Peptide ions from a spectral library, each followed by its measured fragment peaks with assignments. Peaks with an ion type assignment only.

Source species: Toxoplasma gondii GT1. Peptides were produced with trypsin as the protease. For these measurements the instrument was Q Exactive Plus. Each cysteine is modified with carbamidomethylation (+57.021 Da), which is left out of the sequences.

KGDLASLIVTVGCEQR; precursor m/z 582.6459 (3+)
173.128 20 int SL-CO
175.119 15 y1
183.112 12 int SL-H2O
185.164 12 int IV-CO
201.123 36 int SL
213.159 2 int IV
229.118 11 int DL
240.135 16 int TVG-H2O
243.137 2 b5++
258.144 9 int TVG
300.156 3 int DLA
301.149 3 b3
303.177 19 y2
399.741 4 b8++
485.273 4 b5
554.297 4 b6-H2O
572.303 12 b6
592.247 15 y4
649.271 100 y5
667.371 8 b7-H2O
685.384 48 b7
748.338 33 y6
770.472 3 a8
798.472 46 b8
831.379 3 y7-H2O
849.385 45 y7
897.541 10 b9
930.444 3 y8-H2O
948.458 16 y8
980.575 9 b10-H2O
998.585 3 b10
1043.527 19 y9-H2O
Conf.: near certain

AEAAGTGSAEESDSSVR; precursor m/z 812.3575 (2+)
201.087 37 b2
272.125 100 b3
650.308 28 y6
908.406 24 y8
979.439 33 y9
1066.469 21 y10
1123.487 38 y11
1281.565 38 y13
1282.562 38 y13 isotope
1352.584 22 y14
Conf.: near certain

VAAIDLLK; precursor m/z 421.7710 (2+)
72.081 100 imm V
84.081 15 imm K-NH3
86.097 68 imm L/I
88.039 1 imm D
115.087 1 int AA-CO
129.102 22 y1-H2O
130.086 6 y1-NH3
143.081 1 int AA
143.118 33 a2
147.113 21 y1
157.134 4 int AI-CO
171.113 25 b2
185.128 2 int AI
199.181 6 int LL-CO
201.124 4 int ID-CO
227.175 4 int LL
229.118 4 int ID
242.150 2 b3
242.186 2 y2-H2O
260.197 15 y2
300.155 11 int AID
342.201 4 int IDL
371.190 4 int AAID
373.280 5 y3
413.238 8 int AIDL
452.249 4 b5-H2O
488.307 7 y4
565.334 6 b6-H2O
601.394 5 y5
672.428 21 y6
743.465 14 y7
Conf.: near certain